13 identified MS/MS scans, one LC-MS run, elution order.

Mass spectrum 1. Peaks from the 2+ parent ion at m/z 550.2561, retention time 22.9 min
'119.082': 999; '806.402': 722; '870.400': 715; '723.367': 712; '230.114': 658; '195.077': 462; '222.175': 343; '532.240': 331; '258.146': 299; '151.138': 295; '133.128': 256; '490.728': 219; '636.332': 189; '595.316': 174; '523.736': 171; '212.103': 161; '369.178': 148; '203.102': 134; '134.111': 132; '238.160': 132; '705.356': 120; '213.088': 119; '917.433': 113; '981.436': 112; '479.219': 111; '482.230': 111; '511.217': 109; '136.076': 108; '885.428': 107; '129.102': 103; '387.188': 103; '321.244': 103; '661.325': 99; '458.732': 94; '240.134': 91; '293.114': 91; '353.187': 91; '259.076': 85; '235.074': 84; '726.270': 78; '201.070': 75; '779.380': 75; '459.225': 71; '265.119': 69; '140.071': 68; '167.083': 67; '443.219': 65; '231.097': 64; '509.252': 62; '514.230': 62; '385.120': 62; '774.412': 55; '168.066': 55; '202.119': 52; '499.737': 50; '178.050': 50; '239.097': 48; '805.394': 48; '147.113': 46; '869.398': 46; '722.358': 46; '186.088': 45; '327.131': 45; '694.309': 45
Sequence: TQM[+15.9949]SSC[+125.0477]VAK[+4.0251] (0.90)
Explained peaks: {"y7-CH4SO": 806.402, "y7": 870.400, "y6": 723.367, "b2": 230.114, "y2": 222.175, "y1": 151.138, "y1-H2O": 133.128, "y8-H2O^2": 490.728, "y5": 636.332, "b2-H2O": 212.103, "y1-NH3": 134.111, "y6-H2O": 705.356, "b2-NH3": 213.088, "y8-NH3": 981.436, "y3": 321.244, "a2": 202.119, "y8^2": 499.737}

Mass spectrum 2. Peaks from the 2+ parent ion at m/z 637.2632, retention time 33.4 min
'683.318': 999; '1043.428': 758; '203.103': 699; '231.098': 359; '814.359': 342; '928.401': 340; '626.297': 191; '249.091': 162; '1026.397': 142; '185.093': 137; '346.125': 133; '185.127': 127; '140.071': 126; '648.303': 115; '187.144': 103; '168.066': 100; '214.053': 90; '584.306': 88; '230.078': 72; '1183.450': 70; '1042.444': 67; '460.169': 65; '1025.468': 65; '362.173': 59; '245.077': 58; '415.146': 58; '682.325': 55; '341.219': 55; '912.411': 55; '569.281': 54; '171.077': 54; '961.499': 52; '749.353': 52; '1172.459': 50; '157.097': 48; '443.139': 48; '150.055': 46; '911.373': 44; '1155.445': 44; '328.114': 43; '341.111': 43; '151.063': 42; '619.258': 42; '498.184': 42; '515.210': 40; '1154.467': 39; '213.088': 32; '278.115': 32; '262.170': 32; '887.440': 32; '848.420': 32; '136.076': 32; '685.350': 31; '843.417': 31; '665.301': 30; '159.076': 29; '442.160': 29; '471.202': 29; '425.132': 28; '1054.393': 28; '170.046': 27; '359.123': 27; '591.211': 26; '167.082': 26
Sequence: TEDNMGGC[+125.0477]GVR[+10.0083] (0.90)
Explained peaks: {"y6": 683.318, "y9": 1043.428, "a2": 203.103, "b2": 231.098, "y7": 814.359, "y8": 928.401, "y5": 626.297, "y9-NH3": 1026.397, "b3": 346.125, "y1": 185.127, "internal-DN": 230.078, "b4": 460.169, "internal-ED": 245.077, "y3": 341.219, "y4": 569.281, "internal-GV": 157.097, "b4-NH3": 443.139, "y8-NH3": 911.373, "y10-NH3": 1155.445, "b3-H2O": 328.114, "internal-EDN-H2O": 341.111, "y10-H2O": 1154.467, "b2-H2O": 213.088, "b4-H2O": 442.160, "internal-EDN": 359.123, "b5": 591.211}

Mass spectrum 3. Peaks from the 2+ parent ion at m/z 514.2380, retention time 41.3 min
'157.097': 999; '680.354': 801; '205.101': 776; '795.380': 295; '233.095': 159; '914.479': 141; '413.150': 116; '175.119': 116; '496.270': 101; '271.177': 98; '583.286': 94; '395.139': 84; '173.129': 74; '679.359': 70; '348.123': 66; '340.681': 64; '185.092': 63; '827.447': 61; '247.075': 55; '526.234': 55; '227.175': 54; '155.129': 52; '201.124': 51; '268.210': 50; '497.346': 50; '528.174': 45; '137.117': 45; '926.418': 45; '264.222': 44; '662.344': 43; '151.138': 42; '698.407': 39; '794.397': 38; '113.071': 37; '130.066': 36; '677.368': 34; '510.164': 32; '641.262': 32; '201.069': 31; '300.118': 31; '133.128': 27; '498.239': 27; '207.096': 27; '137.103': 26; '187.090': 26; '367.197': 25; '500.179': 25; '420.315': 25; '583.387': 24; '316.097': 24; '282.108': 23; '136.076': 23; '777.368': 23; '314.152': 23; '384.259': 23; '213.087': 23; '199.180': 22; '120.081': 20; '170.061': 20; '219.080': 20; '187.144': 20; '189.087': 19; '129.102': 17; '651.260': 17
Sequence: TMDPSC[+125.0477]LK[+8.0142] (0.90)
Explained peaks: {"internal-PS-CO": 157.097, "y5": 680.354, "a2": 205.101, "y6": 795.380, "b2": 233.095, "internal-PSC[+125.0477]": 413.150, "y3": 496.270, "internal-PSC[+125.0477]-H2O": 395.139, "b3": 348.123, "y5^2": 340.681, "internal-PS": 185.092, "internal-MD": 247.075, "internal-PSC[+125.0477]L": 526.234, "y1": 155.129, "y2": 268.210, "internal-DPSC[+125.0477]": 528.174, "y1-H2O": 137.117, "y7": 926.418, "y5-H2O": 662.344, "internal-DPS": 300.118, "internal-SC[+125.0477]": 316.097, "internal-DPS-H2O": 282.108, "y6-H2O": 777.368, "internal-DP": 213.087, "internal-MD-CO": 219.080}

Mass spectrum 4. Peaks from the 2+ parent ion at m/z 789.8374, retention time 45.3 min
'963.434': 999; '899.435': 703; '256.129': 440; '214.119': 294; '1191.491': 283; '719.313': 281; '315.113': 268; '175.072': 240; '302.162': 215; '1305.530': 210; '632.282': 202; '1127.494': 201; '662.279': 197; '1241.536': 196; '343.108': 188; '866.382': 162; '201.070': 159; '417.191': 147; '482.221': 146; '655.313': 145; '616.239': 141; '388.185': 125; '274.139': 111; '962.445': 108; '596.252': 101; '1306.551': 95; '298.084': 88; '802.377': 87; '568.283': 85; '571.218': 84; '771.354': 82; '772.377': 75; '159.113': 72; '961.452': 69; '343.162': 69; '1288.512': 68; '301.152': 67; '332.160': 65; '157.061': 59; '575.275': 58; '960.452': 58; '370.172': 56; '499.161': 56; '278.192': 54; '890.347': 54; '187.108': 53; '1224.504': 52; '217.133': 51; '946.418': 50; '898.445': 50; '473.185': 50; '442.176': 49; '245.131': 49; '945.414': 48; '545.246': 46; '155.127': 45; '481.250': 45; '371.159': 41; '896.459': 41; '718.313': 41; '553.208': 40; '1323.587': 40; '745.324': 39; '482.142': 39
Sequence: SSVNC[+125.0477]PFSSQDM[+15.9949]K[+8.0142] (0.90)
Explained peaks: {"y8": 963.434, "y8-CH4SO": 899.435, "b3-H2O": 256.129, "internal-VN": 214.119, "y9": 1191.491, "y6": 719.313, "internal-NC[+125.0477]-CO": 315.113, "b2": 175.072, "y2": 302.162, "y10": 1305.530, "y5": 632.282, "y9-CH4SO": 1127.494, "internal-PFSSQD": 662.279, "y10-CH4SO": 1241.536, "internal-NC[+125.0477]": 343.108, "y7": 866.382, "y3": 417.191, "y8^2": 482.221, "y6-CH4SO": 655.313, "b5": 616.239, "b4": 388.185, "b3": 274.139, "y9^2": 596.252, "y5-CH4SO": 568.283, "internal-SV-CO": 159.113, "y10-NH3": 1288.512, "internal-SVN": 301.152, "internal-PFS": 332.160, "b2-H2O": 157.061, "b4-H2O": 370.172, "internal-SV": 187.108, "internal-PF-CO": 217.133, "y8-NH3": 946.418, "internal-C[+125.0477]PF": 473.185, "internal-VNC[+125.0477]": 442.176, "internal-PF": 245.131, "y8-H2O": 945.414, "y4": 545.246, "y1": 155.127, "y4-CH4SO": 481.250, "b4-NH3": 371.159}

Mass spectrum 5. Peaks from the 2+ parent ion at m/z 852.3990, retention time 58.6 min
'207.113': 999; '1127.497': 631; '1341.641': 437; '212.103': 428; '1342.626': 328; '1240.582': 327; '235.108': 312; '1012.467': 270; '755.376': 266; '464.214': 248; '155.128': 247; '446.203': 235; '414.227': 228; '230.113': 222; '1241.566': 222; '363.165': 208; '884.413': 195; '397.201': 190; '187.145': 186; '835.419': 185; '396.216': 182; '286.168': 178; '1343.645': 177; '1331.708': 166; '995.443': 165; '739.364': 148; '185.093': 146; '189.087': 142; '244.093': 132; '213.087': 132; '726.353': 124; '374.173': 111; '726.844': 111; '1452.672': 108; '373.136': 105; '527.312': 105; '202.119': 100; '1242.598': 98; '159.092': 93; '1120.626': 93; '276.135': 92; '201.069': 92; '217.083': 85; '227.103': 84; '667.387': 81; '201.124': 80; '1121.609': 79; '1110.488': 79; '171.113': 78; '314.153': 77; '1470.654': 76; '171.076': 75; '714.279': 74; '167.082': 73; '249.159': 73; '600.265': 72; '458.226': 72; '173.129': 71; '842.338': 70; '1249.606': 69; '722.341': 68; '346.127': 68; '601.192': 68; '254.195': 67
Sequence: SFQTLDQEC[+125.0477]IQMK[+8.0142] (0.90)
Explained peaks: {"a2": 207.113, "y8": 1127.497, "y10": 1341.641, "internal-QT-H2O": 212.103, "y9": 1240.582, "b2": 235.108, "y7": 1012.467, "y5": 755.376, "b4": 464.214, "y1": 155.128, "b4-H2O": 446.203, "y3": 414.227, "internal-QT": 230.113, "b3": 363.165, "y6": 884.413, "y3-NH3": 397.201, "y3-H2O": 396.216, "y2": 286.168, "y7-NH3": 995.443, "internal-DQ": 244.093, "y11-H2O^2": 726.353, "y11-NH3^2": 726.844, "y11-NH3": 1452.672, "internal-DQE": 373.136, "y4": 527.312, "internal-QT-CO": 202.119, "internal-FQ": 276.135, "y8-NH3": 1110.488, "internal-QTLD": 458.226, "internal-DQEC[+125.0477]": 601.192}

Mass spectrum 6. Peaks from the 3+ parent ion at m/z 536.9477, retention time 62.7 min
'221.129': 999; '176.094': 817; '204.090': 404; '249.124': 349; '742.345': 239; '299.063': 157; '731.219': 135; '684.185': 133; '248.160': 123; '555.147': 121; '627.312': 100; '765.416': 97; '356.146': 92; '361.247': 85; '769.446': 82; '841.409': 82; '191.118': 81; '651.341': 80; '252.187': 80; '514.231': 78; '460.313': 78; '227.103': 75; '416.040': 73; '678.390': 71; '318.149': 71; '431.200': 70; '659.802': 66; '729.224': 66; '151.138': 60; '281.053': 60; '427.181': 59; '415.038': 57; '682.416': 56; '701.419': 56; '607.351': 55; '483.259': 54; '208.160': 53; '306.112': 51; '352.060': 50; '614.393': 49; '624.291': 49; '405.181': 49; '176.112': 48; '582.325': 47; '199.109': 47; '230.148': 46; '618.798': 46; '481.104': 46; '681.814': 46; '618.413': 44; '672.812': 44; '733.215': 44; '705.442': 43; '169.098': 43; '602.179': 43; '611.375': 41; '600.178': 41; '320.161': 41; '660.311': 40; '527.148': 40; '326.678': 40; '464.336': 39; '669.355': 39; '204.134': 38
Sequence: VPTANVSVVDLTC[+125.0477]R[+10.0083] (0.85); else anything else (0.15)
Explained peaks: {"y5": 742.345, "y4": 627.312, "y6": 841.409, "b7-H2O": 651.341, "y3": 514.231, "b5": 483.259, "b6": 582.325, "b7": 669.355}

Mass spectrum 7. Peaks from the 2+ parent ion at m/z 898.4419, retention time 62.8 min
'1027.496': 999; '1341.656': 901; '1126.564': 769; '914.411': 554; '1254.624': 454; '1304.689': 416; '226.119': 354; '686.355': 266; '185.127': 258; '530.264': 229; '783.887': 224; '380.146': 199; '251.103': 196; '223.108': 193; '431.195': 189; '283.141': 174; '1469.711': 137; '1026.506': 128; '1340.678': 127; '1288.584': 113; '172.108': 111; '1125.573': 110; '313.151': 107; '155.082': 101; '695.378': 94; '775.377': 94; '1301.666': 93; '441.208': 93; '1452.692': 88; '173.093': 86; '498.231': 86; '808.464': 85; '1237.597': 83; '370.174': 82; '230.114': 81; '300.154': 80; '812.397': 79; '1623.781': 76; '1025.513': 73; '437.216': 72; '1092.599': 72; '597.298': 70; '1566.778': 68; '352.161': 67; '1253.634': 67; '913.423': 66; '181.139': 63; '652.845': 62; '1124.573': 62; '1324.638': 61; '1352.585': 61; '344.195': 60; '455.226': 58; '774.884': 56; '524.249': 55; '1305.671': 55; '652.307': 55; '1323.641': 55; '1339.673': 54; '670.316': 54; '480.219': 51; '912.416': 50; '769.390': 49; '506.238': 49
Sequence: TAGPQSQVLC[+125.0477]GVVMDR[+10.0083] (0.90)
Explained peaks: {"y8": 1027.496, "y11": 1341.656, "y9": 1126.564, "y7": 914.411, "y10": 1254.624, "internal-PQ": 226.119, "y6": 686.355, "y1": 185.127, "y4": 530.264, "y13^2": 783.887, "y3": 431.195, "internal-GPQ": 283.141, "y12": 1469.711, "internal-PQS": 313.151, "b2-H2O": 155.082, "y13-NH3^2": 775.377, "internal-PQSQ": 441.208, "y12-NH3": 1452.692, "b2": 173.093, "y10-NH3": 1237.597, "internal-GPQS": 370.174, "b3": 230.114, "y2": 300.154, "y14^2": 812.397, "y14": 1623.781, "b5-H2O": 437.216, "y13": 1566.778, "y11-NH3": 1324.638, "b5": 455.226, "y13-H2O^2": 774.884, "b6-H2O": 524.249, "b7-H2O": 652.307, "y11-H2O": 1323.641, "b7": 670.316, "b8": 769.390}

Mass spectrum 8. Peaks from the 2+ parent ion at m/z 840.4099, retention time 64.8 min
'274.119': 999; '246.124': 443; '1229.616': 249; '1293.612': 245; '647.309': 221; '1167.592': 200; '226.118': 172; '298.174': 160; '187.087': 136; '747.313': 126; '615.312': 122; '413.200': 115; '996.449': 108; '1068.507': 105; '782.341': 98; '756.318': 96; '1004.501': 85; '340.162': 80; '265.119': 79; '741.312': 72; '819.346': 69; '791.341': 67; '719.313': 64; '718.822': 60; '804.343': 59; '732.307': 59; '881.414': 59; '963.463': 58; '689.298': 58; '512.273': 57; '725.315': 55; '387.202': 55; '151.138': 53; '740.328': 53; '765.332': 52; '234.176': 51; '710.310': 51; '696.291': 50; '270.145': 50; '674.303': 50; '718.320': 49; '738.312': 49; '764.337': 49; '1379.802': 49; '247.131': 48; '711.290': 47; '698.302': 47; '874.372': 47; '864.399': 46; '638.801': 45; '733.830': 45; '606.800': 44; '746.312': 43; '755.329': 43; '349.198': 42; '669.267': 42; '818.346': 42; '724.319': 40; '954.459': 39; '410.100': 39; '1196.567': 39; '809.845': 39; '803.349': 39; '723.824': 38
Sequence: SWLPQNC[+125.0477]TLVDM[+15.9949]K[+4.0251] (0.90)
Explained peaks: {"b2": 274.119, "a2": 246.124, "y10-CH4SO": 1229.616, "y10": 1293.612, "y10^2": 647.309, "internal-PQ": 226.118, "y2": 298.174, "y10-CH4SO^2": 615.312, "y3": 413.200, "y8": 1068.507, "y8-CH4SO": 1004.501, "internal-PQN": 340.162, "y4": 512.273, "b3": 387.202, "y1": 151.138, "y2-CH4SO": 234.176, "y10-NH3^2": 638.801, "internal-PQNC[+125.0477]T": 669.267, "y7": 954.459, "y9": 1196.567}

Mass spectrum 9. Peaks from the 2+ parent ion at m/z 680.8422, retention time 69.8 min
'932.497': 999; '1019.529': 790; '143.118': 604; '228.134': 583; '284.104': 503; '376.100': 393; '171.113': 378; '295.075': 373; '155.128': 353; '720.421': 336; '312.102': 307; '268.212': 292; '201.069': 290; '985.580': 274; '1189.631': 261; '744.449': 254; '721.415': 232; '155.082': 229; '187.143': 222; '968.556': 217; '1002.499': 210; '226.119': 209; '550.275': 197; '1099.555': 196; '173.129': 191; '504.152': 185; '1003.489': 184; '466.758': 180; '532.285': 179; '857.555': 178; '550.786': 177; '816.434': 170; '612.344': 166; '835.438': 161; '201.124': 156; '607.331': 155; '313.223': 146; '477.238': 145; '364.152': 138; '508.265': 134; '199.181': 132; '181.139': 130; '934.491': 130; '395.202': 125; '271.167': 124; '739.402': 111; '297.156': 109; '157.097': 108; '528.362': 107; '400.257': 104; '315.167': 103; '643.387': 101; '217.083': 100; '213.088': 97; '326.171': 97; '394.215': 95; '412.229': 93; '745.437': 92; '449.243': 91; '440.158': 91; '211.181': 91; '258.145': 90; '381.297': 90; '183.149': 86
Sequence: C[+125.0477]M[+15.9949]QLTDFILK[+8.0142] (0.90)
Explained peaks: {"b2": 376.100, "y1": 155.128, "b2-CH4SO": 312.102, "y2": 268.212, "a1": 201.069, "y8": 985.580, "y6": 744.449, "y8-NH3": 968.556, "b3": 504.152, "y4": 528.362, "y5": 643.387, "b3-CH4SO": 440.158, "y3": 381.297}

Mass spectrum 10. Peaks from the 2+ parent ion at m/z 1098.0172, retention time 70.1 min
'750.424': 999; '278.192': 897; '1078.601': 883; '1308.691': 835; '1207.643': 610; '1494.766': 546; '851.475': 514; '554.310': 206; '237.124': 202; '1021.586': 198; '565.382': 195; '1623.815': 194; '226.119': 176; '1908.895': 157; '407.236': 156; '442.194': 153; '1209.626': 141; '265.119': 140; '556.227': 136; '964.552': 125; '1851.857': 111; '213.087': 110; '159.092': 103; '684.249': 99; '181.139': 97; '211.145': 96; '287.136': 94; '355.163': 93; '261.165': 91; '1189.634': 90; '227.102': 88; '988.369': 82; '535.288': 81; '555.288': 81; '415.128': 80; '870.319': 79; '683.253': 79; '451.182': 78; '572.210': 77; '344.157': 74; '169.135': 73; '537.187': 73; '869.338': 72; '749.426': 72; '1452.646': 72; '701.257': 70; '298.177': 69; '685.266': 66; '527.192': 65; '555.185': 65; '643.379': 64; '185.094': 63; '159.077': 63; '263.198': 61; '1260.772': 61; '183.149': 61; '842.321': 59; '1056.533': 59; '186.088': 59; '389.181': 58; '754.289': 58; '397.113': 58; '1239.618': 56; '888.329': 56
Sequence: TGQGC[+125.0477]EWTEGGITPVFEPR[+6.0201] (0.90)
Explained peaks: {"y6": 750.424, "y2": 278.192, "y10": 1078.601, "y12": 1308.691, "y11": 1207.643, "y13": 1494.766, "y7": 851.475, "y4": 554.310, "y9": 1021.586, "y14": 1623.815, "y16": 1908.895, "y3": 407.236, "y8": 964.552, "y15": 1851.857, "imm W": 159.092, "y1": 181.139, "b3": 287.136, "y2-NH3": 261.165, "y11-H2O": 1189.634, "internal-EP": 227.102, "internal-GC[+125.0477]E": 415.128, "b7-NH3": 870.319, "b6-H2O": 683.253, "b5": 572.210, "b4": 344.157, "b6": 701.257, "internal-TPV": 298.177, "b5-NH3": 555.185, "b2": 159.077, "internal-GQ": 186.088}

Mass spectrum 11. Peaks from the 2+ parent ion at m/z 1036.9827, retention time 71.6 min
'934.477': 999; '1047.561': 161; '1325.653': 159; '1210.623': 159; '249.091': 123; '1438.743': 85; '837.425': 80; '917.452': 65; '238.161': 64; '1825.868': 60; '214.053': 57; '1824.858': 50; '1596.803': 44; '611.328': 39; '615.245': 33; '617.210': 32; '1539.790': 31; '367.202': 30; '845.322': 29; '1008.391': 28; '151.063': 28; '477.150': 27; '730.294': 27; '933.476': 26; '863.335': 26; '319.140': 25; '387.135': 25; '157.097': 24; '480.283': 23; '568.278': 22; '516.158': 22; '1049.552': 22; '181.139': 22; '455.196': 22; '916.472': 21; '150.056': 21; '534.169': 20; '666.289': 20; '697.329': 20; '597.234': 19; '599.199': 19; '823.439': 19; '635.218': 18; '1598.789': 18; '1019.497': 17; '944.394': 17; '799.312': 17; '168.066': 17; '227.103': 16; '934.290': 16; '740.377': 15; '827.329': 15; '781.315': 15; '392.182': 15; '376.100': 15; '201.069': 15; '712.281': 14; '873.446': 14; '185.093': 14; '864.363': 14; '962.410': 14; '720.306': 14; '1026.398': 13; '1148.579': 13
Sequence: TM[+15.9949]C[+125.0477]GTLDYLPPEMIEGR[+6.0201] (0.90)
Explained peaks: {"y8": 934.477, "y9": 1047.561, "y11": 1325.653, "y10": 1210.623, "b2": 249.091, "y12": 1438.743, "y7": 837.425, "y8-NH3": 917.452, "y2": 238.161, "y15 13C": 1825.868, "y15": 1824.858, "y14": 1596.803, "y5": 611.328, "b5-H2O": 617.210, "y13": 1539.790, "y3": 367.202, "b7-H2O": 845.322, "b8-H2O": 1008.391, "b3": 477.150, "b6-H2O": 730.294, "b7": 863.335, "internal-C[+125.0477]GT": 387.135, "y4": 480.283, "internal-PPEMI": 568.278, "b4-H2O": 516.158, "y1": 181.139, "internal-PPEM": 455.196, "y8-H2O": 916.472, "b4": 534.169, "b5": 635.218, "internal-PE": 227.103, "y6": 740.377, "internal-LDY": 392.182, "internal-M[+15.9949]C[+125.0477]": 376.100, "b2-CH4SO": 185.093, "b8": 1026.398}

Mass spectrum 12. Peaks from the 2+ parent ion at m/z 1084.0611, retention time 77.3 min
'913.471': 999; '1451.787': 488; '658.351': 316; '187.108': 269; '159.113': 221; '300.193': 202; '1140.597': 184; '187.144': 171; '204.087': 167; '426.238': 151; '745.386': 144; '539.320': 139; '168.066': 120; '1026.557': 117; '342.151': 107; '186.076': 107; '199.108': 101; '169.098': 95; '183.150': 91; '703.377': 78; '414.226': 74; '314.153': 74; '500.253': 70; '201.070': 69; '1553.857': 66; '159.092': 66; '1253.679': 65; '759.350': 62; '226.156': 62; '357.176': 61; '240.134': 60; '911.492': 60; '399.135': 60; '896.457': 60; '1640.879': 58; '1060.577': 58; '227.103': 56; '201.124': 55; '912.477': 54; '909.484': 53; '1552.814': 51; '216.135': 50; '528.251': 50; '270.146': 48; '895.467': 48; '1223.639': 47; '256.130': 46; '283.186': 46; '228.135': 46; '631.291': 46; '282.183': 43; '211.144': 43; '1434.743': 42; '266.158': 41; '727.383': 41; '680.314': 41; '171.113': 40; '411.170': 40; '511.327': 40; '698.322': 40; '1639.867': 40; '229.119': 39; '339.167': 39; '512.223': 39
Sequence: SVLC[+125.0477]STPTINIPASPFMQK[+8.0142] (0.90)
Explained peaks: {"y8": 913.471, "y13": 1451.787, "y5": 658.351, "b2": 187.108, "a2": 159.113, "b3": 300.193, "y10": 1140.597, "internal-PTIN": 426.238, "y6": 745.386, "internal-PTINI": 539.320, "y9": 1026.557, "internal-LC[+125.0477]": 342.151, "internal-TP": 199.108, "b2-H2O": 169.098, "internal-IP-CO": 183.150, "y3": 414.226, "internal-LC[+125.0477]-CO": 314.153, "a4": 500.253, "y11": 1253.679, "y15 13C": 1640.879, "b4": 528.251, "y8-H2O": 895.467, "internal-PAS": 256.130, "y2": 283.186, "internal-IN": 228.135, "internal-PASPFM": 631.291, "b3-H2O": 282.183, "internal-IP": 211.144, "y2-NH3": 266.158, "internal-TP-CO": 171.113, "b6-H2O": 698.322, "y15": 1639.867}

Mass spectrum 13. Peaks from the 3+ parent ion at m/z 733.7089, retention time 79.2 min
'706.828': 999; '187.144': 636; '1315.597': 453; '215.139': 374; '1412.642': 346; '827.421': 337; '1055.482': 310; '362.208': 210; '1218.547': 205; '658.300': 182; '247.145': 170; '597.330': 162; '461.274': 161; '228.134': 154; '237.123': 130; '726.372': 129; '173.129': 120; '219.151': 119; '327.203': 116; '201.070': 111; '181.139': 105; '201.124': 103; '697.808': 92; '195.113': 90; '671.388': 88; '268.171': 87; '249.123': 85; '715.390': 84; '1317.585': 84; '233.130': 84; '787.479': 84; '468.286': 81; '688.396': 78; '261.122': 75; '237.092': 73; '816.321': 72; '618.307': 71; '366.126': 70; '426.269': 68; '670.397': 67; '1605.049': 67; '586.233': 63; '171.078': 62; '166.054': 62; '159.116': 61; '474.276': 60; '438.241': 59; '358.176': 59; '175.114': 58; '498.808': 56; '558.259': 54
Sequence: TLFVLNVPPYC[+125.0477]TEESLSR[+6.0201] (0.90)
Explained peaks: {"y11^2": 706.828, "a2": 187.144, "y10": 1315.597, "b2": 215.139, "y11": 1412.642, "y7": 827.421, "y8": 1055.482, "b3": 362.208, "y9": 1218.547, "y10^2": 658.300, "internal-FV": 247.145, "y5": 597.330, "b4": 461.274, "internal-LN": 228.134, "y6": 726.372, "internal-SL-CO": 173.129, "internal-FV-CO": 219.151, "internal-VLN": 327.203, "y1": 181.139, "internal-SL": 201.124, "internal-PP": 195.113, "y2": 268.171, "internal-PY-CO": 233.130, "b7": 787.479, "y4": 468.286, "b6": 688.396, "internal-PY": 261.122, "internal-PPYC[+125.0477]TE": 816.321, "internal-VLNV": 426.269, "b6-H2O": 670.397, "internal-PPYC[+125.0477]": 586.233, "internal-PPY": 358.176}

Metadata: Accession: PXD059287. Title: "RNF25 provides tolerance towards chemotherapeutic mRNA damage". Sample: Homo sapiens. Sample details: strain: HAP1; material: cells; dose: 5 µM; time: 4 hours; extract: diGly (ubiquitin remnant) peptide enrichment. Enzymatic digestion was performed using trypsin. Peptides were fragmented with HCD and the spectra were recorded on Q Exactive Plus.